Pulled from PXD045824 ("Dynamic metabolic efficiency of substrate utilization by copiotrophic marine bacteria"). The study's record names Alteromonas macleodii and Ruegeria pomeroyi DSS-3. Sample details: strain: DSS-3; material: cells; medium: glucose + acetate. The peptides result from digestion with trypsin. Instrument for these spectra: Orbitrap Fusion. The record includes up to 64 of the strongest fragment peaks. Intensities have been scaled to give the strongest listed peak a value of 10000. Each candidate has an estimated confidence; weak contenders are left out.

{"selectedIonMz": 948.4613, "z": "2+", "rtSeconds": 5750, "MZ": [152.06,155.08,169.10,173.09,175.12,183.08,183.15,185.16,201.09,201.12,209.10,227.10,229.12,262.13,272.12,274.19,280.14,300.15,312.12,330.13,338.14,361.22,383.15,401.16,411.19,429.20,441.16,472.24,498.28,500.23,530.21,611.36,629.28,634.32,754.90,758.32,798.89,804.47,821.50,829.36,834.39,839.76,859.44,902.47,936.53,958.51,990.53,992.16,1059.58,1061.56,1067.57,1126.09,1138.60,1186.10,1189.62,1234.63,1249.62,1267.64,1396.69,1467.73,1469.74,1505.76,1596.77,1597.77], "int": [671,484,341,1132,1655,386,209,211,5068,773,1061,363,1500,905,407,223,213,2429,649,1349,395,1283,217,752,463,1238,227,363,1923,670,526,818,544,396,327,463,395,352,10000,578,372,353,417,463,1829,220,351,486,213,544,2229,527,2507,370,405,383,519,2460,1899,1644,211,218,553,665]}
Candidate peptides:
- AEVEAEEAMDPLLHSVR: confident
Modified residues: none | Molecular formula: C80H130N22O29S | Error: -0.8 ppm | Share of listed intensity explained: 79% | Backbone bonds with an ion: 14 of 16 | Protein match: 2-oxoglutarate dehydrogenase E1 component (SPO0585, Q5LVW0) | Location: 308-324 | Order taken from the database: A1-E2, P11-L12
Ions assigned: 173.09 is a2, 175.12 is y1, 183.08 is b2-H2O, 201.09 is b2, 201.12 is internal-EV-CO, 229.12 is internal-EV, 274.19 is y2, 300.15 is b3, 312.12 is internal-EAE-H2O, 330.13 is internal-EAE, 361.22 is y3, 411.19 is b4-H2O, 429.20 is b4, 472.24 is a5, 498.28 is y4, 500.23 is b5, 611.36 is y5, 629.28 is b6, 634.32 is y11++, 758.32 is b7, 798.89 is y14++, 804.47 is y7-NH3, 821.50 is y7, 829.36 is b8, 936.53 is y8, 1067.57 is y9, 1138.60 is y10, 1249.62 is y11-H2O, 1267.64 is y11, 1396.69 is y12, 1467.73 is y13, 1596.77 is y14, 1597.77 is y14 isotope